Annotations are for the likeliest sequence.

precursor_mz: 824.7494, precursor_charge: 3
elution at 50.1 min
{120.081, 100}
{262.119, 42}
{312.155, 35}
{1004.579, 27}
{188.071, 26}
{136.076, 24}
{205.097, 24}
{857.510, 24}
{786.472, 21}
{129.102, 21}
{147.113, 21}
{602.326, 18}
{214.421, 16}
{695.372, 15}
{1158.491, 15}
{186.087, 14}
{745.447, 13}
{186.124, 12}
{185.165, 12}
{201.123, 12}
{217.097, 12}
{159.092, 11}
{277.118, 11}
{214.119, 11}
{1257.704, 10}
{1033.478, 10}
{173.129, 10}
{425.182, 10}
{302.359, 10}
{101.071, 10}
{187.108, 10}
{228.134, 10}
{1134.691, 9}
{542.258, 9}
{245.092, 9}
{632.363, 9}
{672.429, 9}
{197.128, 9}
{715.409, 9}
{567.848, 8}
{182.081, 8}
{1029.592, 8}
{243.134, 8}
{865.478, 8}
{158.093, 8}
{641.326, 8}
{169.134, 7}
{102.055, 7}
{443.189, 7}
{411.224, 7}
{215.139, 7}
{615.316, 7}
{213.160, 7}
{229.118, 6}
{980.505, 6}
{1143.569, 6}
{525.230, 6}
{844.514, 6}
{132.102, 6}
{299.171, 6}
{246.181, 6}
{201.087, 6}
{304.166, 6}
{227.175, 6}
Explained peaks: E immonium at 102.06 | F immonium at 120.08 | y(1)-H2O at 129.10 | Y immonium at 136.08 | y(1) at 147.11 | b(2)-NH3 at 245.09 | b(2) at 262.12 | internal-LNA at 299.17 | b(3) at 425.18 | y(5) at 632.36 | y(6) at 745.45 | y(7) at 844.51 | y(17)-NH3 2+ at 980.51 | y(9) at 1029.59 | y(11) at 1257.70
Sequence: FNYAEEFNSLDLNAVIEDLKK (probable)
Modified residues: none; Chemical formula: C112H170N26O37; Calculated mass: 2471.2220 Da; Bond coverage: 8 of 20; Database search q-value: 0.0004; Stretches of unproven order: F1-N2, A4-L10, D11-L12, N13-A14, E17-K20

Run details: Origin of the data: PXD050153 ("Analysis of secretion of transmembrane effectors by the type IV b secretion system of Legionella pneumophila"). Organism(s): Legionella pneumophila. Peptides were generated by digestion with trypsin. Measured on Q Exactive (HCD).